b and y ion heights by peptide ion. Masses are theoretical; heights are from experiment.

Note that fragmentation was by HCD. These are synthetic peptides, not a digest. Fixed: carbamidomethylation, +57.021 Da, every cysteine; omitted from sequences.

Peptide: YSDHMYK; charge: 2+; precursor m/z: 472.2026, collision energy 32
147.113,39 y1
251.103,11 b2
252.098,3 b4(2+)
289.641,9 y4(2+)
310.176,28 y2
347.155,5 y5(2+)
366.130,5 b3
390.671,26 y6(2+)
441.217,26 y3
503.188,8 b4
578.276,39 y4
634.229,41 b5
693.302,33 y5
780.334,100 y6
797.292,11 b6

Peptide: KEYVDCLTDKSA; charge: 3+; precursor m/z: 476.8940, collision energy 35
177.087,9 y2
258.145,21 b2
261.132,11 y5(2+)
305.182,43 y3
317.674,2 y6(2+)
318.155,9 b5(2+)
397.689,2 y7(2+)
420.209,37 y4
421.208,37 b3
505.237,4 b8(2+)
520.277,41 b4
521.257,100 y5
634.341,18 y6
635.304,48 b5
795.334,36 b6
908.418,2 b7

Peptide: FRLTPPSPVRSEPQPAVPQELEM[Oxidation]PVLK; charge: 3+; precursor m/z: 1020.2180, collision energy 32
147.113,8 y1
260.197,19 y2
304.177,5 b2
400.227,3 b7(2+)
456.318,35 y4
518.309,5 b4
576.338,3 b10(2+)
603.353,8 y5
684.375,22 b12(2+)
796.931,16 b14(2+)
797.929,3 y14(2+)
880.976,14 b16(2+)
930.510,100 b17(2+)
1043.066,8 b19(2+)
1107.587,24 b20(2+)
1164.129,14 b21(2+)
1199.634,8 y10
1228.650,46 b22(2+)
1271.173,19 y23(2+)
1302.168,16 b23(2+)
1400.229,3 b25(2+)
1456.771,3 b26(2+)

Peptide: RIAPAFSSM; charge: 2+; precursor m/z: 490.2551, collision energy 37
150.058,73 y1
219.645,3 b4(2+)
237.090,45 y2
270.192,4 b2
324.122,2 y3
341.230,34 b3
372.214,1 b7(2+)
438.282,2 b4
509.319,100 b5
656.388,38 b6
743.420,16 b7
830.452,7 b8

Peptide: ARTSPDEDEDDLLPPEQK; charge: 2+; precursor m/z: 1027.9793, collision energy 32
275.171,4 y2
501.267,10 y4
598.320,100 y5
628.305,7 b6
711.404,4 y6
757.348,1 b7
824.488,2 y7
872.374,5 b8
939.515,2 y8
1116.444,5 b10
1231.471,10 b11
1344.555,7 b12
1457.639,39 b13

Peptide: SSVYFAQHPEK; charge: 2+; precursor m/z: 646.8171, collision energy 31
147.113,7 y1
175.071,23 b2
274.140,31 b3
276.155,5 y2
373.208,54 y3
428.719,11 y7(2+)
437.203,8 b4
510.267,43 y4
559.785,9 y9(2+)
584.271,2 b5
603.301,5 y10(2+)
638.326,14 y5
655.309,2 b6
709.363,62 y6
783.367,1 b7
856.431,100 y7
920.426,4 b8
1019.495,89 y8
1118.563,12 y9
1146.521,1 b10

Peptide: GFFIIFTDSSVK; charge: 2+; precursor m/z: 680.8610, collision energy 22
147.113,4 y1
205.097,11 b2
246.181,1 y2
333.213,4 y3
352.166,70 b3
420.245,5 y4
448.740,2 y8(2+)
465.250,62 b4
505.282,3 y9(2+)
535.272,12 y5
578.334,35 b5
578.816,25 y10(2+)
636.320,27 y6
725.402,10 b6
783.388,100 y7
826.450,4 b7
896.472,99 y8
941.477,2 b8
1009.556,32 y9
1028.509,2 b9
1156.625,11 y10

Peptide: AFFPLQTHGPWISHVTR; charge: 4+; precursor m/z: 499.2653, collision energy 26
219.113,20 b2
366.181,1 b3
498.275,1 y8(2+)
511.276,7 y13(3+)
512.294,3 y4
526.785,5 y9(2+)
543.627,100 y14(3+)
592.650,98 y15(3+)
599.326,8 y5
645.839,6 y11(2+)
709.868,5 y12(2+)
712.410,3 y6
766.410,11 y13(2+)
814.936,9 y14(2+)

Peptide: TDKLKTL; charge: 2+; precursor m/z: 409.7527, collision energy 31
132.102,77 y1
217.082,77 b2
233.150,75 y2
301.715,51 y5(2+)
344.205,44 b6(2+)
345.177,57 b3
359.229,66 y6(2+)
361.245,75 y3
458.261,80 b4
474.329,61 y4
586.356,74 b5
602.424,100 y5
717.451,40 y6